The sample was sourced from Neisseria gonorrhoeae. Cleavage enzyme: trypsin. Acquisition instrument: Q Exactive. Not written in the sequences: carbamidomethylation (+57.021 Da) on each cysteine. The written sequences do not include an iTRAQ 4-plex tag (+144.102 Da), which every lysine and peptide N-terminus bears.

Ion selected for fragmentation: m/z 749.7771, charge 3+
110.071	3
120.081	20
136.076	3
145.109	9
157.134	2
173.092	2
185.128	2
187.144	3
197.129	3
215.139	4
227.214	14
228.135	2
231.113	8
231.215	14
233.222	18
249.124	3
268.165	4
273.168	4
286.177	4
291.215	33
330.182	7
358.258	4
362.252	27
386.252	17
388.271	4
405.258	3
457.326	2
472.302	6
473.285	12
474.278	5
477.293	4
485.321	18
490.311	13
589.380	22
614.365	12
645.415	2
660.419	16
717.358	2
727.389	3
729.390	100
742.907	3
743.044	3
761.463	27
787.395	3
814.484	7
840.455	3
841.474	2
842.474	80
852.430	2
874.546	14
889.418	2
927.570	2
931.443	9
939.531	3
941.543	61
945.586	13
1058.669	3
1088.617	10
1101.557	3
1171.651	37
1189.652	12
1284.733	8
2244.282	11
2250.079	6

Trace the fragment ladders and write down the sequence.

Precursor neutral mass is 2246.309 Da (m/z 749.7771, charge state 3+).

Beginning at water plus a proton (19.018), read the y ions from the C-terminus:
y1 291.215: +272.197 = K(+144.10)
y2 362.252: +71.037 = A
y3 490.311: +128.059 = Q
y4 589.380: +99.069 = V
y5 660.419: +71.039 = A
y6 761.463: +101.044 = T
y7 874.546: +113.083 = L/I
y8 945.586: +71.040 = A
y9 1058.669: +113.083 = L/I
Last y ion to MH+: 1188.65 = residues left unassigned

From the N-terminus, the b series, with one proton (1.007) as its origin:
b(n) 273.168: +272.161 = a mass that would fit Q, or A + G, after taking off the terminal +144.10
b(n) 386.252: +113.084 = L/I
b(n) 485.321: +99.069 = V
b(n) 614.365: +129.044 = E
b(n) 729.390: +115.025 = D
b(n) 842.474: +113.084 = L/I
b(n) 941.543: +99.069 = V
b(n) 1088.617: +147.074 = F
b(n) 1189.652: +101.035 = T

So far the sequence reads {272.161}LVEDLVFTLALTAVQAK, with masses in place of the unread parts. L = Leu or Ile.

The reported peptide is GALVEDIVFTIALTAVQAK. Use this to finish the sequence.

The gap of 272.161 is [iTRAQ4plex]-GA, calculated 272.161.
Calculated mass 2246.313 Da; observed 2246.309 Da.

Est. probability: 0.99
Fragment annotation: 291.215 y_1, 362.252 y_2, 490.311 y_3, 589.380 y_4, 660.419 y_5, 761.463 y_6, 874.546 y_7, 945.586 y_8, 1058.669 y_9, 273.168 b_2, 386.252 b_3, 485.321 b_4, 614.365 b_5, 729.390 b_6, 842.474 b_7, 941.543 b_8, 1088.617 b_9, 1189.652 b_10, 472.302 y_3-H2O, 473.285 y_3-NH3, 927.570 y_8-H2O, 1171.651 b_10-H2O, 1284.733 b_11-H2O, 358.258 a_3, 457.326 a_4, 814.484 a_7, 157.134 int AL-CO, 173.092 int TA, 185.128 int AL, 187.144 int TI-CO, 197.129 int TI-H2O, 215.139 int TI, 228.135 int VQ, 231.113 int FT-H2O, 249.124 int FT, 268.165 int TIA-H2O, 286.177 int TIA, 120.081 F immonium, 145.109 intact tag